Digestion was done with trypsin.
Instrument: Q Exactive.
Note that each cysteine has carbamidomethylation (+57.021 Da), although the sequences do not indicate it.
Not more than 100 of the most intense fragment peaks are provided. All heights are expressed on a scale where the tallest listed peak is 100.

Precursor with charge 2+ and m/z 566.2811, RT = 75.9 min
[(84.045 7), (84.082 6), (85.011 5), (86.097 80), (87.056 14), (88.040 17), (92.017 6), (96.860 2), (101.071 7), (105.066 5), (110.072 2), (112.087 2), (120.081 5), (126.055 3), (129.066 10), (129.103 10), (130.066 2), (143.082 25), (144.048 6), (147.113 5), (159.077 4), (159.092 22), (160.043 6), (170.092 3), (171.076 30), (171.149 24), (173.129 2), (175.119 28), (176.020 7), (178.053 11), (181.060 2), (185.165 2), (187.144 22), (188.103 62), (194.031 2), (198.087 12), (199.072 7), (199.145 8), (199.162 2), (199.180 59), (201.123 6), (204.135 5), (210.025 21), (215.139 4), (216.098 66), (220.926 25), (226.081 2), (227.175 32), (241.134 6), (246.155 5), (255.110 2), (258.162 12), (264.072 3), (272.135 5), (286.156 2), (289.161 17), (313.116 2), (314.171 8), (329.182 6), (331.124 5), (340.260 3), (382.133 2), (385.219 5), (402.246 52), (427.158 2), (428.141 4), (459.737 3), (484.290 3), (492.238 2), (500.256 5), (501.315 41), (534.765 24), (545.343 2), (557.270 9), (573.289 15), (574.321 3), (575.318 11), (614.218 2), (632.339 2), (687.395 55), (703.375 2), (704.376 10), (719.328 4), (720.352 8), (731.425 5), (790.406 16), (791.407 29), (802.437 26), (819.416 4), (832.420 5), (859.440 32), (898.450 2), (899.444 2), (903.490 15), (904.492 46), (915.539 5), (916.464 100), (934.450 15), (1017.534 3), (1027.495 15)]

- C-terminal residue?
  Arginine, written R.

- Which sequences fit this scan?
  NTGGDWVLNR
Estimated probability: 99%

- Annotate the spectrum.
  916.464 (y8), 86.097 (immonium L/I), 216.098 (b2), 188.103 (a2), 687.395 (y5), 402.246 (y3), 501.315 (y4), 859.440 (y7), 175.119 (y1), 159.092 (immonium W), 289.161 (y2), 88.040 (immonium D), 87.056 (a1), 258.162 (internal WV-CO), 198.087 (b2-H2O), 557.270 (p-H2O++), 199.072 (b2-NH3), 331.124 (internal TGGD), 272.135 (y2-NH3), 500.256 (y9-H2O++), 385.219 (y3-NH3), 428.141 (b5-NH3), 159.077 (internal TG), 484.290 (y4-NH3), 313.116 (b4-NH3), 112.087 (immonium R-NH3), 899.444 (y8-NH3), 427.158 (b5-H2O), 255.110 (b3-H2O), 614.218 (b6-NH3), 898.450 (y8-H2O), 286.156 (internal WV)
Probably co-isolated: LILSQGETLR (2+, m/z 565.33): 227.175 (b2), 340.260 (b3), 575.318 (y5), 703.375 (y6), 790.406 (y7), 903.490 (y8)